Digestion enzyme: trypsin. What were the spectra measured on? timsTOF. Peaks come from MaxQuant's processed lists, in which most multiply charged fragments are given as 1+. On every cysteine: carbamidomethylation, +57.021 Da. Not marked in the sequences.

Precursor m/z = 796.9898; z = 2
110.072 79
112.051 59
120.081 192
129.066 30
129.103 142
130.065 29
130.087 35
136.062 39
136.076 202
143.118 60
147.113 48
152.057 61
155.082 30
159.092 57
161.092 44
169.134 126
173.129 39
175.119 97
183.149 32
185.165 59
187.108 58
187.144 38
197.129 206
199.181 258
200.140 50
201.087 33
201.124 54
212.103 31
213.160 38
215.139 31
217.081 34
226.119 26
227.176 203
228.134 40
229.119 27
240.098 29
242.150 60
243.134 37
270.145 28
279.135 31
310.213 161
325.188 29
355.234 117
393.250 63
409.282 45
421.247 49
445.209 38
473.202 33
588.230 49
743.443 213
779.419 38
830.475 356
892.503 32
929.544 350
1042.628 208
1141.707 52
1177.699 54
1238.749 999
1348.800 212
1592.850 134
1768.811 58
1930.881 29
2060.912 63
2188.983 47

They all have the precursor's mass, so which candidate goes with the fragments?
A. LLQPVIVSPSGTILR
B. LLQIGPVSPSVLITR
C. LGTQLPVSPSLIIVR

A

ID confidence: 99%
Matched peaks:
169.134 int(PV-CO)
175.119 y1+
185.165 int(VI-CO)
187.108 int(VS)
187.144 int(TI-CO)
197.129 int(PV)
199.181 a2+
213.160 int(VI)
215.139 int(TI)
226.119 int(QP)
227.176 b2+
242.150 int(LQ)
310.213 int(PVI)
325.188 int(QPV)
355.234 b3+
409.282 int(PVIV)
743.443 y7+
830.475 y8+
929.544 y9+
1042.628 y10+
1141.707 y11+
1238.749 y12+
1348.800 y13-H2O+